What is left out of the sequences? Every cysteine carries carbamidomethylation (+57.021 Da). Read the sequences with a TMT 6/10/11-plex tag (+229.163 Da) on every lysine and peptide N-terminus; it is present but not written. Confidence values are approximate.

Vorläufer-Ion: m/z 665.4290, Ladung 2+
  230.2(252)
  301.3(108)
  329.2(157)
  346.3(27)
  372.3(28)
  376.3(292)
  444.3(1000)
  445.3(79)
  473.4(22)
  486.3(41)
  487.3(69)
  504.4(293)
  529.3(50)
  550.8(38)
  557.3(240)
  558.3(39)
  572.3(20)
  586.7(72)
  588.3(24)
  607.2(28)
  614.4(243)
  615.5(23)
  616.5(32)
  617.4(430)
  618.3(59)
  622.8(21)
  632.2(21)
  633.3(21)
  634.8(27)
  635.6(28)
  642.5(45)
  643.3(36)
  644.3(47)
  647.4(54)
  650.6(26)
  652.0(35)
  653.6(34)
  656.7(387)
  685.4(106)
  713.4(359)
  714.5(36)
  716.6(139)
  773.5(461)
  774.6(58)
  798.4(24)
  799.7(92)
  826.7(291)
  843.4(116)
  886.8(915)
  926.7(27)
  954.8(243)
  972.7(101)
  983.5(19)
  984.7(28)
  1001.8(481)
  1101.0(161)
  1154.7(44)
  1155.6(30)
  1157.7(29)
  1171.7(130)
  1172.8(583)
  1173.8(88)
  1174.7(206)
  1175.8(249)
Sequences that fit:
  VDLGVLQK - secure
PTMs: only the fixed ones
Calculated monoisotopic mass: 1328.8433 Da
Precursor mass error: +0.1 ppm
Bond coverage: 7 of 7
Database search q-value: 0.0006
Source protein: BPI fold-containing family A member 2 (BPIFA2, Q96DR5)
Assigned peaks:
y1+: 376.3
y2+: 504.4
y3+: 617.4
y4+: 716.6
y5+: 773.5
y6+: 886.8
y7+: 1001.8
b1+: 329.2
b2+: 444.3
b3+: 557.3
b4+: 614.4
b5+: 713.4
b6+: 826.7
y2-H2O+: 486.3
y2-NH3+: 487.3
y7-H2O+: 983.5
y7-NH3+: 984.7
a1+: 301.3
a7+: 926.7
prec-H2O++: 656.7
b2+ 13C: 445.3
b3+ 13C: 558.3
b4+ 13C: 615.5
y3+ 13C: 618.3
b5+ 13C: 714.5
y5+ 13C: 774.6

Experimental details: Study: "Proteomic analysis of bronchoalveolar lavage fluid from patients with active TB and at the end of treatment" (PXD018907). Species sampled: Homo sapiens. The sample: material: bronchoalveolar lavage fluid supernatant; mixed groups: active TB pretreatment and end of treatment in one TMT set; extract: albumin and IgG depleted, C18 StageTip fractionated peptides; fraction: fraction 6. Enzyme: trypsin. Acquired on Orbitrap Fusion Lumos with CID. Fragment masses are of low resolution, good to about 0.5 m/z.